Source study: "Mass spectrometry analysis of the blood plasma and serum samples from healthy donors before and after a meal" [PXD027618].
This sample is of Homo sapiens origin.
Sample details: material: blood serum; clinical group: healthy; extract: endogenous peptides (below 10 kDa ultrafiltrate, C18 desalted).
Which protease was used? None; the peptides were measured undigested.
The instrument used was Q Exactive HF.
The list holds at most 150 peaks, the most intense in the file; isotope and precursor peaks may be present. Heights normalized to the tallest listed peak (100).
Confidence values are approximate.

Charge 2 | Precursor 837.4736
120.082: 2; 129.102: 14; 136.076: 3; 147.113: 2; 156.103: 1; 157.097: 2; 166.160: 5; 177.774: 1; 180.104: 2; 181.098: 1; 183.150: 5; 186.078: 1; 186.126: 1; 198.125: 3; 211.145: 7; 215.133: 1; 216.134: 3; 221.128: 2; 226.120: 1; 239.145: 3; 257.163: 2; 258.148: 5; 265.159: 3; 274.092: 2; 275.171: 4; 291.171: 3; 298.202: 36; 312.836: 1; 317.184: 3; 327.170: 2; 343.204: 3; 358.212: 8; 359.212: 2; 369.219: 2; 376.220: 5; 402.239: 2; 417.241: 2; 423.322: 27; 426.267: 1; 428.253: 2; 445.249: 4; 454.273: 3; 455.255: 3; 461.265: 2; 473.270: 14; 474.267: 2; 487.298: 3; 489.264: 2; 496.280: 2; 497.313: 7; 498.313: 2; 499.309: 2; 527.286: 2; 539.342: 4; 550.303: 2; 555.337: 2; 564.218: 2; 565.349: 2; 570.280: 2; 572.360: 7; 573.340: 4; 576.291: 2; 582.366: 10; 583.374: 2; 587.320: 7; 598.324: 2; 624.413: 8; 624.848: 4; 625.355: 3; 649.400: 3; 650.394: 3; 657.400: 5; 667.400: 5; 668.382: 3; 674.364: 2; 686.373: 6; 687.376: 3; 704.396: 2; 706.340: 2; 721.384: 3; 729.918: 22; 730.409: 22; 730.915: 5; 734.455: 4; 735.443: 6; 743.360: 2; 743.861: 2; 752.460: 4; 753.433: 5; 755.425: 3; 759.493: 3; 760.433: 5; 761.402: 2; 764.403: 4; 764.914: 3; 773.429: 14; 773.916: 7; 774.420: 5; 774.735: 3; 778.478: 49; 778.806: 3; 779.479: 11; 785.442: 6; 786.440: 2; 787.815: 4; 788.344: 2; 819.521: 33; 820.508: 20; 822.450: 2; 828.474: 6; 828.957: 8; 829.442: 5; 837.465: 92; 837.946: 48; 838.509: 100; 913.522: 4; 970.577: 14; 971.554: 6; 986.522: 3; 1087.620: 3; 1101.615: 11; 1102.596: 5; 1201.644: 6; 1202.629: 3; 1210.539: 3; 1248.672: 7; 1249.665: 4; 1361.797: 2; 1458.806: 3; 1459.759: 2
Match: KSPLFMGKVVNPTQK (99%)
Modified residues: none; Elemental formula: C76H128N20O20S; Theoretical neutral mass: 1672.9334 Da; Precursor error: -0.5 ppm; Species: Homo sapiens; Order taken from the database: P3-L4
Labelled peaks: 120.082 = imm(F), 129.102 = y1-H2O, 147.113 = y1, 198.125 = b2-H2O, 216.134 = b2, 257.163 = y2-H2O, 258.148 = y2-NH3, 275.171 = y2, 358.212 = y3-H2O, 376.220 = y3, 426.267 = b4, 445.249 = b8²⁺, 455.255 = y4-H2O, 473.270 = y4, 555.337 = b5-H2O, 570.280 = y5-NH3, 573.340 = b5, 587.320 = y5, 624.848 = y11²⁺, 625.355 = y11²⁺ M+1, 668.382 = y6-H2O, 686.373 = y6, 687.376 = y6 M+1, 721.384 = y13-NH3²⁺, 729.918 = y13²⁺, 755.425 = b14-H2O²⁺, 761.402 = b7, 773.429 = y14²⁺, 785.442 = y7, 786.440 = y7 M+1, 828.474 = precursor-H2O²⁺, 828.957 = precursor-NH3²⁺, 970.577 = y9, 971.554 = b9-NH3, 1087.620 = b10, 1101.615 = y10, 1248.672 = y11, 1249.665 = y11 M+1, 1458.806 = y13